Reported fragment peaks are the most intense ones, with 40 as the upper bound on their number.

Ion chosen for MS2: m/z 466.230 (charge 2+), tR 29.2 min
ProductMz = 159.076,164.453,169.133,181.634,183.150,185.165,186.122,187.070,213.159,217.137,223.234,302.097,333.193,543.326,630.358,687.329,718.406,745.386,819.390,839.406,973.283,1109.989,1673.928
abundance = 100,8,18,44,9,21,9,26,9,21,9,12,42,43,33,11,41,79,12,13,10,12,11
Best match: DADSPLWK
Certainty: secure
Lower-ranked matches: none close
Matched intensity: 57% | Protein match: Metal resistance protein YCF1 (YCF1, P39109) | Protein positions: 843-850 | Order not fixed by the main ion series: D1-A2, P5-L6, W7-K8
Marked peaks: 159.076 a2 | 187.070 b2 | 302.097 b3 | 333.193 y2 | 543.326 y4 | 630.358 y5 | 745.386 y6

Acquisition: The biological source of the sample is Saccharomyces cerevisiae. Experimental condition: strain: BY4741; material: isolated vacuoles; genotype: vps35 deletion; time: stationary phase. Enzyme: trypsin. How were the spectra acquired? On Orbitrap Eclipse, using HCD.